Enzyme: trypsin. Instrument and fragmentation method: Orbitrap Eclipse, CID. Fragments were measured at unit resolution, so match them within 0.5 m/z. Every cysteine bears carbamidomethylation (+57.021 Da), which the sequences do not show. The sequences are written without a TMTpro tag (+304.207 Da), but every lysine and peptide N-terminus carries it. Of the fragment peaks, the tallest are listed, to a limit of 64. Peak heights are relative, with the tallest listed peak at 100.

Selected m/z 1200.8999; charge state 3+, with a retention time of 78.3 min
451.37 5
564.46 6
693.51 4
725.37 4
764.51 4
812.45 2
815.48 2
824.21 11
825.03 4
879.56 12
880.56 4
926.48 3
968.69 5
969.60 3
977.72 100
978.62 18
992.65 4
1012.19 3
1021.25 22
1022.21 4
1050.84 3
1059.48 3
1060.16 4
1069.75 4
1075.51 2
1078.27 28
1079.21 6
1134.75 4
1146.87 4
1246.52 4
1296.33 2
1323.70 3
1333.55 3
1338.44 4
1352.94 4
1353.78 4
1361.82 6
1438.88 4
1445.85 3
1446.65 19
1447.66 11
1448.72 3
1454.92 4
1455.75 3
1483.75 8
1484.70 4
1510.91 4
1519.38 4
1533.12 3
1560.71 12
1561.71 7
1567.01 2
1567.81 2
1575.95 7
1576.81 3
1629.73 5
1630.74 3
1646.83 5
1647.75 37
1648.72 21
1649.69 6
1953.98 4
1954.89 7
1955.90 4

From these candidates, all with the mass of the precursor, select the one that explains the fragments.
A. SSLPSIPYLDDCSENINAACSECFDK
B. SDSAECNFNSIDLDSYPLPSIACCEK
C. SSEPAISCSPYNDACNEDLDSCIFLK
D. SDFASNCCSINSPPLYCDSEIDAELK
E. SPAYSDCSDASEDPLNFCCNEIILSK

Candidate D. Totals of matched b and y ions: 2 for A, 3 for B, 7 for C, 26 for D and 5 for E.

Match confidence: 0.99
Peak labels: 451.37: y1, 564.46: y2, 693.51: y3, 725.37: b4, 764.51: y4, 812.45: b5, 824.21: y11++, 879.56: y5, 926.48: b6, 977.72: y14++, 992.65: y6, 1021.25: y15++, 1059.48: b16++, 1078.27: y16++, 1134.75: y17++, 1246.52: b8, 1323.70: y9, 1333.55: b9, 1361.82: b21++, 1438.88: y22++, 1446.65: b10, 1447.66: b10 iso1, 1483.75: y10, 1484.70: y10 iso1, 1519.38: b24++, 1560.71: b11, 1561.71: b11 iso1, 1575.95: b25++, 1646.83: y11, 1647.75: b12, 1648.72: b12 iso1, 1953.98: y14, 1954.89: b15, 1955.90: b15 iso1